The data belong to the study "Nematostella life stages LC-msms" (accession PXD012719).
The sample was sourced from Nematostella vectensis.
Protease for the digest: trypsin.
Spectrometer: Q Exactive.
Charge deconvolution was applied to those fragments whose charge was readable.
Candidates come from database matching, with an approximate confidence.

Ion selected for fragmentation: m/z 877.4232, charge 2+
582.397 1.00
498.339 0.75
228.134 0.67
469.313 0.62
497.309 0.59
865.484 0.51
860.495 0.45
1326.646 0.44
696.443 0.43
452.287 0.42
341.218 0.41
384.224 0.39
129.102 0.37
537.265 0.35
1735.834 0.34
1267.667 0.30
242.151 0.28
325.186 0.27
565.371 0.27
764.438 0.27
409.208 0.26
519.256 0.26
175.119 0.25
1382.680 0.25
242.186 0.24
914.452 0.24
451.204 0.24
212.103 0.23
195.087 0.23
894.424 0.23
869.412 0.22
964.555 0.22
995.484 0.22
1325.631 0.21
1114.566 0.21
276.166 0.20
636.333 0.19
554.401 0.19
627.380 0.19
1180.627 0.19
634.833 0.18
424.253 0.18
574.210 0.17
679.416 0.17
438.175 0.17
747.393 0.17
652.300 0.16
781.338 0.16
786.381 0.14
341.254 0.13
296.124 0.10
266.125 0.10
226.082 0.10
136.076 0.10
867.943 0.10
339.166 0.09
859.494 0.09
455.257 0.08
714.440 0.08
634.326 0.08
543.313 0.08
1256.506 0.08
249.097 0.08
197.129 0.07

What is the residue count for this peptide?
15 residues.

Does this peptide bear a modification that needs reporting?
Yes, the following: acetylation on the N-terminus.

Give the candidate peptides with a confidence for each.
[Acetyl]-SNQDSSEVTHEPLLR
Confidence in the match: very high, 99%

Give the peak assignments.
175.119 is y1, 498.339 is y4, 627.380 is y5, 764.438 is y6, 865.484 is y7, 964.555 is y8, 1180.627 is y10, 1267.667 is y11, 634.326 is y11^2+, 1382.680 is y12, 574.210 is b5, 1256.506 is b11, 226.082 is b2-18

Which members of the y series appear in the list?
y1, y4, y5, y6, y7, y8, y10, y11 and y12.

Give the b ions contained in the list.
b5 and b11.

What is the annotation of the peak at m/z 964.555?
Ion y8 is the peak at m/z 964.555: the last 8 residues (VTHEPLLR), charge 1+.